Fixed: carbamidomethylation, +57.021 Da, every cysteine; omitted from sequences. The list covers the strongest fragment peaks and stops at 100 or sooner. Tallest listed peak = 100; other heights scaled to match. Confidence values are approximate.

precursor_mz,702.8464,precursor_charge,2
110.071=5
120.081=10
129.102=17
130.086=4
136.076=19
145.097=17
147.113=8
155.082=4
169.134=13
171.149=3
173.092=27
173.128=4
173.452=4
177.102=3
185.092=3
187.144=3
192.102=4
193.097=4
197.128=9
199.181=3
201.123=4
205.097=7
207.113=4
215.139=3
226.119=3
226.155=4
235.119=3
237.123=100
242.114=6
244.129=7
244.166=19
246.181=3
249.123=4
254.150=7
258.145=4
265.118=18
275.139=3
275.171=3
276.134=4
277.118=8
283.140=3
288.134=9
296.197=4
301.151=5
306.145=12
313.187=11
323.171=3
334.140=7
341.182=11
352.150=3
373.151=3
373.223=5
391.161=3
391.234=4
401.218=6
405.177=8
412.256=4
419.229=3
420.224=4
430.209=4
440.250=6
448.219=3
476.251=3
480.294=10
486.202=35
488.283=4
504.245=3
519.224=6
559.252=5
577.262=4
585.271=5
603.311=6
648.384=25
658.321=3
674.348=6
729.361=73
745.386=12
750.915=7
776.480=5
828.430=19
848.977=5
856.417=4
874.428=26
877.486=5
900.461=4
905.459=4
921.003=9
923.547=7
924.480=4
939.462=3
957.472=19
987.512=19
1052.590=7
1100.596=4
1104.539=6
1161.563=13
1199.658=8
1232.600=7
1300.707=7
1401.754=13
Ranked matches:
1. TAAGFEVPLCDPK, very strong, 99%
Elemental formula: C62H97N15O20S; Precursor mass error: +2.0 ppm; Backbone bonds with an ion: 9 of 12; Protein: Bifunctional oligoribonuclease and PAP phosphatase (SMUL_0320, A0AA86AL49); Protein positions: 286-298; Neutral mass: 1403.678 Da
Peak assignments: {"147.11": "y1", "244.17": "y2", "519.22": "y4", "729.36": "y6", "828.43": "y7", "957.47": "y8", "1104.54": "y9", "1161.56": "y10", "1232.60": "y11", "173.09": "b2", "244.13": "b3", "301.15": "b4", "448.22": "b5", "577.26": "b6", "129.10": "y1-18", "130.09": "y1-17", "226.16": "y2-18", "341.18": "y3-18", "939.46": "y8-18", "155.08": "b2-18", "226.12": "b3-18", "283.14": "b4-18", "430.21": "b5-18", "559.25": "b6-18", "658.32": "b7-18", "145.10": "a2", "420.22": "a5", "276.13": "internal AGF", "334.14": "internal GFE", "405.18": "internal AGFE", "486.20": "internal PLCD", "120.08": "F immonium"}
Likely interfering peptide: TYSGPVVTTFEFKPAPHVK (3+), giving y2 246.18, b2 265.12, b3 352.15, y4 480.29, y6 648.38, y7 776.48, y8 923.55, y9 1052.59, y10 1199.66, y11 1300.71, y12 1401.75

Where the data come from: Species in the dataset: Sulfurospirillum multivorans and Sulfurospirillum cavolei NBRC 109482. Digestion: trypsin. Fragment spectra were generated by HCD and measured on Orbitrap Fusion.